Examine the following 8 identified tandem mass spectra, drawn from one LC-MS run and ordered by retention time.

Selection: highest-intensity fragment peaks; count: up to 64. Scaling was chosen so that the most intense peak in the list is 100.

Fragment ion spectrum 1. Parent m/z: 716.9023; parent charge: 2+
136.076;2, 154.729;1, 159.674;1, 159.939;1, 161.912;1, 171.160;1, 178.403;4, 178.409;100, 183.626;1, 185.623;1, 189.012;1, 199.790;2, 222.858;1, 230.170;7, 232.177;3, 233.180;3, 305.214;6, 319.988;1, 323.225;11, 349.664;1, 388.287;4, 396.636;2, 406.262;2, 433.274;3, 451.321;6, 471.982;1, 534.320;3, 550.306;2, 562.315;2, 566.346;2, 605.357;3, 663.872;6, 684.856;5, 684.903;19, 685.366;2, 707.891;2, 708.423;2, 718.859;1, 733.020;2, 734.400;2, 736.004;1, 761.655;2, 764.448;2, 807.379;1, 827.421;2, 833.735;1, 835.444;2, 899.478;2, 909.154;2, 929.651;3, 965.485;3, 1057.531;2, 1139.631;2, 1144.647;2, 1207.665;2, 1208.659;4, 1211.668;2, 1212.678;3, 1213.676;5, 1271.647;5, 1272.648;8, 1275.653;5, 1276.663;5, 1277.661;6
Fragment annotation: {"451.32": "y1 +K(+304.21)", "899.48": "y5", "406.26": "b1 +(+304.21)-T", "534.32": "b2 +Q", "605.36": "b3 +A", "734.40": "b4 +E", "835.44": "b5 +T", "764.45": "y4-CH4SO", "684.90": "prec-CH4SO^2+", "707.89": "prec-H2O^2+", "305.21": "whole tag"}
Matches: {"(+304.21)-TQAETM(+15.99)K(+304.21)": 0.90}
Observed mass: 1431.790 Da | Stretches of unproven order: none

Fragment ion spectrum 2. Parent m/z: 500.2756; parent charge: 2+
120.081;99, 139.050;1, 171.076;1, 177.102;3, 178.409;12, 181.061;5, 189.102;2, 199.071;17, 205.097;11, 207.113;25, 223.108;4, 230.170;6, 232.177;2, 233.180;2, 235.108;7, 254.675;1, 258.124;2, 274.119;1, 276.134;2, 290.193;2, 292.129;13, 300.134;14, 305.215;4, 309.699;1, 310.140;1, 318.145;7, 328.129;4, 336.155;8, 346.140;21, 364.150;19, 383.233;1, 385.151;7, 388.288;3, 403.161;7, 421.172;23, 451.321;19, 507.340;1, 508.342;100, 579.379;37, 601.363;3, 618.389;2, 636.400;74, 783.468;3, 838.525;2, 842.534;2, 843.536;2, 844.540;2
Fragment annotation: {"451.32": "y1 +K(+304.21)", "508.34": "y2 +G", "579.38": "y3 +A", "636.40": "y4 +G", "783.47": "y5 +F", "364.15": "b3 +(+42.01)-SSF", "421.17": "b4 +G", "618.39": "y4-H2O", "199.07": "b2-H2O", "346.14": "b3-H2O", "403.16": "b4-H2O", "336.16": "a3", "177.10": "FG-CO internal", "205.10": "FG internal", "207.11": "SF-CO internal", "235.11": "SF internal", "274.12": "SFG-H2O internal", "276.13": "FGA internal", "292.13": "SFG internal", "120.08": "Imm-F", "305.22": "whole tag"}
Matches: {"(+42.01)-SSFGAGK(+304.21)": 0.99}
Observed mass: 998.537 Da | Stretches of unproven order: S1-S2

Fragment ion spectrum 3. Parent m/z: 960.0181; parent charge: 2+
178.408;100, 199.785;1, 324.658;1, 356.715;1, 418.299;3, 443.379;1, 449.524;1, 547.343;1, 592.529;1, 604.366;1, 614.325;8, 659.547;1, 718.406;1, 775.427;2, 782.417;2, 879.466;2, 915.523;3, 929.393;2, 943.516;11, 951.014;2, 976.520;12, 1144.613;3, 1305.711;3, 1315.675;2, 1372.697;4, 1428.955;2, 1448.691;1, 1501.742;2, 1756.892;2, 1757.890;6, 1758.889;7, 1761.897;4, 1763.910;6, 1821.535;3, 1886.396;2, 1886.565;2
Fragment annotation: {"614.33": "y6", "782.42": "y8 +PA", "879.47": "y9 +P", "976.52": "y10 +P", "1144.61": "y12 +PA", "1315.68": "y15 +GGG", "1372.70": "y16 +G", "1501.74": "y17 +E", "418.30": "b1 +(+304.21)-L", "547.34": "b2 +E", "604.37": "b3 +G", "718.41": "b5 +GG", "775.43": "b6 +G", "943.52": "b8 +PA", "1305.71": "b12", "915.52": "a8", "951.01": "prec-H2O^2+"}
Matches: {"(+304.21)-LEGGGGPAPPPAPPSTGR": 0.99}
Observed mass: 1918.022 Da | Stretches of unproven order: P7-A8, P11-A12, P13-R18

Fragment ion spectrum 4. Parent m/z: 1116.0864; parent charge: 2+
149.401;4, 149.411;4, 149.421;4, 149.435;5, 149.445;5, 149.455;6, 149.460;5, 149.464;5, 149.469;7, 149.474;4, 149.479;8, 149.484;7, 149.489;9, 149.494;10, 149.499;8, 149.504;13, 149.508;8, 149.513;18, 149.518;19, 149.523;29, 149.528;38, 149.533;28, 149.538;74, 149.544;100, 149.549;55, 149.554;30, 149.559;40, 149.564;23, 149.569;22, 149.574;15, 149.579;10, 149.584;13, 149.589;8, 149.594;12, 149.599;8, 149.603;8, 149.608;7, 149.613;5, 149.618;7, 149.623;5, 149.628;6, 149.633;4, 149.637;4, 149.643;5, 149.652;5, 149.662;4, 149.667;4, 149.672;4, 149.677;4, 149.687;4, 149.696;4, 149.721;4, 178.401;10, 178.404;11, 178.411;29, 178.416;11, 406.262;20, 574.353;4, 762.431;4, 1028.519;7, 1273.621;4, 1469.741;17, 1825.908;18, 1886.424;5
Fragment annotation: {"1028.52": "y9", "1273.62": "y12 +SGT", "1469.74": "y14 +PV", "1825.91": "y18", "406.26": "b1 +(+304.21)-T", "574.35": "b3 +PA", "762.43": "b5 +ST"}
Matches: {"(+304.21)-TPASTPVSGTPQASPMIER": 0.90}
Observed mass: 2230.158 Da | Stretches of unproven order: P2-A3, S4-T5, P6-V7, S8-T10, P11-R19

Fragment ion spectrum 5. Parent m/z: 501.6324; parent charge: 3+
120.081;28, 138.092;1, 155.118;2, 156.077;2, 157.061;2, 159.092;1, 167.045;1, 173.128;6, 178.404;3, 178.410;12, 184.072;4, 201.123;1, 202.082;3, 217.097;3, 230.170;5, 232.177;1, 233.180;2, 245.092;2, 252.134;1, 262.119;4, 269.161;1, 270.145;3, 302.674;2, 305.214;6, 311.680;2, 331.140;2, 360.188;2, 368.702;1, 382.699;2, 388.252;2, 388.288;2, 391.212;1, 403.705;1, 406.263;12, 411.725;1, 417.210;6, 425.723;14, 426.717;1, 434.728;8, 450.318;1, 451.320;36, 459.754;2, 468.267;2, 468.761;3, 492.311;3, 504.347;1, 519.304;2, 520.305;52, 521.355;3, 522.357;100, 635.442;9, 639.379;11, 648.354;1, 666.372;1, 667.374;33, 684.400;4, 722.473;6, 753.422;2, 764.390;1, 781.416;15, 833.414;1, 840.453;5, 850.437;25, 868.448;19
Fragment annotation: {"451.32": "y1 +K(+304.21)", "522.36": "y2 +A", "635.44": "y3 +I", "722.47": "y4 +S", "406.26": "b1 +(+304.21)-T", "520.31": "b2 +N", "667.37": "b3 +F", "781.42": "b4 +N", "868.45": "b5 +S", "504.35": "y2-H2O", "764.39": "b4-NH3", "850.44": "b5-H2O", "492.31": "a2", "639.38": "a3", "753.42": "a4", "840.45": "a5", "173.13": "SI-CO internal", "184.07": "NS-H2O internal", "201.12": "SI internal", "202.08": "NS internal", "262.12": "NF internal", "120.08": "Imm-F", "305.21": "whole tag"}
Matches: {"(+304.21)-TNFNSIAK(+304.21)": 0.99}
Observed mass: 1501.875 Da | Stretches of unproven order: none

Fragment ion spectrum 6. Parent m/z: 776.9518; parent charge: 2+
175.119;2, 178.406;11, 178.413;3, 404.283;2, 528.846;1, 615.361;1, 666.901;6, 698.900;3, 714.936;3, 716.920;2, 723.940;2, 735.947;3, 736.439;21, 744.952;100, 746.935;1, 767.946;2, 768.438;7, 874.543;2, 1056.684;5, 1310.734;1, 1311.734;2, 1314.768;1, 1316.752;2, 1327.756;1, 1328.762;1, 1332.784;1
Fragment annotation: {"175.12": "y1 +R", "404.28": "b1 +(+304.21)-V", "874.54": "b5", "615.36": "y5-CH4SO", "744.95": "prec-CH4SO^2+", "767.95": "prec-H2O^2+", "768.44": "prec-NH3^2+"}
Matches: {"(+304.21)-VLSNRPIM(+15.99)FR": 0.90}
Observed mass: 1551.889 Da | Stretches of unproven order: L2-R5, P6-F9

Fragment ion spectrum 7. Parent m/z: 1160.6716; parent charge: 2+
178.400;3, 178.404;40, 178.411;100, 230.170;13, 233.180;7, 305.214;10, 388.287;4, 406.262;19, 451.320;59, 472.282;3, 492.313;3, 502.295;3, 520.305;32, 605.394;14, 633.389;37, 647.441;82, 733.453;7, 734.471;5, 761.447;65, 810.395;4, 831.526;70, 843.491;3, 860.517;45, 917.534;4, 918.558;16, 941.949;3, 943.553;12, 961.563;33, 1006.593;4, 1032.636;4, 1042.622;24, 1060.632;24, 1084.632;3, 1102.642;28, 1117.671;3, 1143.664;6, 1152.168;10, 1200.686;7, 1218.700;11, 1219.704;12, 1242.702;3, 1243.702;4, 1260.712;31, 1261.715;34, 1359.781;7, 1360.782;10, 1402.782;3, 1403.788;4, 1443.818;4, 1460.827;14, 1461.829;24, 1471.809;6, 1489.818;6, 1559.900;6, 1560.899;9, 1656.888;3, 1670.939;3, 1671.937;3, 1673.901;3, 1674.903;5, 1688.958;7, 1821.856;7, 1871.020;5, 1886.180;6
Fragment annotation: {"451.32": "y1 +K(+304.21)", "647.44": "y3 +PV", "734.47": "y4 +S", "831.53": "y5 +P", "918.56": "y6 +S", "1102.64": "y8 +PS", "1260.71": "y10 +TG", "1359.78": "y11 +V", "1460.83": "y12 +T", "1559.90": "y13 +V", "406.26": "b1 +(+304.21)-T", "520.31": "b2 +N", "633.39": "b3 +I", "761.45": "b4 +Q", "860.52": "b5 +V", "961.56": "b6 +T", "1060.63": "b7 +V", "1218.70": "b9 +TG", "1402.78": "b11 +PS", "1489.82": "b12 +S", "1673.90": "b14 +PS", "1084.63": "y8-H2O", "1242.70": "y10-H2O", "1670.94": "y14-NH3", "502.30": "b2-H2O", "843.49": "b5-NH3", "943.55": "b6-H2O", "1042.62": "b7-H2O", "1143.66": "b8-H2O", "1200.69": "b9-H2O", "1471.81": "b12-H2O", "1656.89": "b14-NH3", "492.31": "a2", "605.39": "a3", "733.45": "a4", "1032.64": "a7", "1461.83": "a12", "1152.17": "prec-NH3^2+", "305.21": "whole tag", "1219.70": "b9 isotope", "1243.70": "y10-H2O isotope", "1261.72": "y10 isotope", "1360.78": "y11 isotope", "1403.79": "b11 isotope", "1560.90": "y13 isotope", "1671.94": "y14-NH3 isotope", "1674.90": "b14 isotope"}
Matches: {"(+304.21)-TNIQVTVTGPSSPSPVK(+304.21)": 0.99}
Observed mass: 2319.329 Da | Stretches of unproven order: T8-G9, P10-S11, P15-V16

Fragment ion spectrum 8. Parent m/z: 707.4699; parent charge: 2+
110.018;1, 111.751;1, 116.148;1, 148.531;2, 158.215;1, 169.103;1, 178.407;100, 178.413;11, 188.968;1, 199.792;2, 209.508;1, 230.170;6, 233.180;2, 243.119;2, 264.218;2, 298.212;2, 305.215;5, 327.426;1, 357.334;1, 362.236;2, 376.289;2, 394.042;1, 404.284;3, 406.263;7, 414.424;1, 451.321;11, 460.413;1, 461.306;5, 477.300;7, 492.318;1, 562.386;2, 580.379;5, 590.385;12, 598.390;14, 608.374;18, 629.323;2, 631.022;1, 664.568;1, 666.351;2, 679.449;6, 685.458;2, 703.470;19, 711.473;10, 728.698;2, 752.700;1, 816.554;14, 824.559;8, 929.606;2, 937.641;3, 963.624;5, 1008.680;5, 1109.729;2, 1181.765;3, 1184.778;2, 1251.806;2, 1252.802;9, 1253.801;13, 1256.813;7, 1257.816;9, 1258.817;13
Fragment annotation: {"451.32": "y1 +K(+304.21)", "598.39": "y2 +F", "711.47": "y3 +I", "824.56": "y4 +L", "937.64": "y5 +L", "1008.68": "y6 +A", "406.26": "b1 +(+304.21)-T", "477.30": "b2 +A", "590.39": "b3 +L", "703.47": "b4 +L", "816.55": "b5 +I", "963.62": "b6 +F", "580.38": "y2-H2O", "685.46": "b4-H2O", "562.39": "a3", "298.21": "ALL internal", "305.22": "whole tag"}
Matches: {"(+304.21)-TALLIFK(+304.21)": 0.99}
Observed mass: 1412.925 Da | Stretches of unproven order: none

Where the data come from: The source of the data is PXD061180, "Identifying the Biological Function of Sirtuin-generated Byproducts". The material is from Homo sapiens. Experimental condition: strain: HCT116; material: cell lysate; extract: soluble fraction after 48-58 °C heat gradient; multiplexed treatments: water control, O-acetyl-ADP-ribose, ADP-ribose, nicotinamide, NAD, AMP (1 mM each). The digest was prepared with trypsin. The instrument was Orbitrap Fusion Lumos, and the fragmentation method was HCD.